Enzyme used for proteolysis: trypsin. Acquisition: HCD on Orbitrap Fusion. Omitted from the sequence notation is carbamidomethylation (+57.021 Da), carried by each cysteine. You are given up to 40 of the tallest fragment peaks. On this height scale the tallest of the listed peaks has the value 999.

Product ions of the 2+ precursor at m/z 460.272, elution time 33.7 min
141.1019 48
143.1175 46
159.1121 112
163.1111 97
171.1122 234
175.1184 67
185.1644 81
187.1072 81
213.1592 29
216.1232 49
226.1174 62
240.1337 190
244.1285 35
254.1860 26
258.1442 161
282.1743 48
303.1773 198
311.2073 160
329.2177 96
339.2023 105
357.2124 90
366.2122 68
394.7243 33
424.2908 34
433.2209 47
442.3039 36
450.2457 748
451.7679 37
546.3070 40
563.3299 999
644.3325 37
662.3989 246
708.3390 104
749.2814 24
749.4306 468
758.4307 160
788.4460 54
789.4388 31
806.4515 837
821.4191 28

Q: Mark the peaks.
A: 175.1184 (y1 +R) | 303.1773 (y3 +GA) | 450.2457 (y4 +F) | 563.3299 (y5 +L) | 662.3989 (y6 +V) | 749.4306 (y7 +S) | 806.4515 (y8 +G) | 171.1122 (b2 +LG) | 258.1442 (b3 +S) | 357.2124 (b4 +V) | 433.2209 (y4-17) | 546.3070 (y5-17) | 366.2122 (y7-18^2+) | 788.4460 (y8-18) | 394.7243 (y8-18^2+) | 240.1337 (b3-18) | 339.2023 (b4-18) | 143.1175 (a2) | 329.2177 (a4) | 159.1121 (int SV-28) | 185.1644 (int VL-28) | 187.1072 (int SV) | 213.1592 (int VL) | 226.1174 (int GSV-18) | 244.1285 (int GSV)

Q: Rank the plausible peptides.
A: LGSVLFGAR
Probability: 99%

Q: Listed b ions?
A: b2, b3 and b4.

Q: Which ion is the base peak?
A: That peak, m/z 563.3299, is y5: the last 5 residues (LFGAR), charge 1+.

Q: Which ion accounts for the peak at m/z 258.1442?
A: That's b3 at m/z 258.1442, in other words the first 3 residues (LGS), charge 1+.

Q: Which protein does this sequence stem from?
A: Alanine racemase N-terminal domain-containing protein (FEAC_15670, A0A0D8FTM9), residues 208 to 216.